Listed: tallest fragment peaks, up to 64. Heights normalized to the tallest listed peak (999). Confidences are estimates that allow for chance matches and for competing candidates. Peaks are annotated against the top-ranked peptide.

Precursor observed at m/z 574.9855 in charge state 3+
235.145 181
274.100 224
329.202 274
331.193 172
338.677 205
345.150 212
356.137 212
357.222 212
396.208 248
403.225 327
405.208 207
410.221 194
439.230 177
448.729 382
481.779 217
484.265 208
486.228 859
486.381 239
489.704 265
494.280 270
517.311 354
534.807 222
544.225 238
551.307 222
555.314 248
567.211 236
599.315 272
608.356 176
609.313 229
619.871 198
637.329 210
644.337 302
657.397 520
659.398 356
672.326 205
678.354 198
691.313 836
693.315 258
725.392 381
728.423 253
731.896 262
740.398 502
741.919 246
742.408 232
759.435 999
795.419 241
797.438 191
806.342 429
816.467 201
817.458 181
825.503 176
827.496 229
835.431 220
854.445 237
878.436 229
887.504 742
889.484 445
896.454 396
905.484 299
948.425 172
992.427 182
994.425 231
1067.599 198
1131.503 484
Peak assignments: y3 = 331.193, y6 = 657.397, y6^2 = 329.202, y7 = 728.423, y8 = 827.496, b5 = 486.228, b9 = 896.454, b7-H2O = 678.354, b9-H2O = 878.436
ID: PGSPFPLEAVAPTKPSK
Match probability: 0.70

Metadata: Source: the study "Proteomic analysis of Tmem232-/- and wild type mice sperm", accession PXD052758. Sample species: Mus musculus. Sample conditions: material: sperm from caudal epididymis; time: 8 weeks old; multiplexed genotypes: Tmem232 knockout and wild type. Cleaved with trypsin. MS used: timsTOF Pro. Peaks come from MaxQuant's processed lists, in which most multiply charged fragments are given as 1+.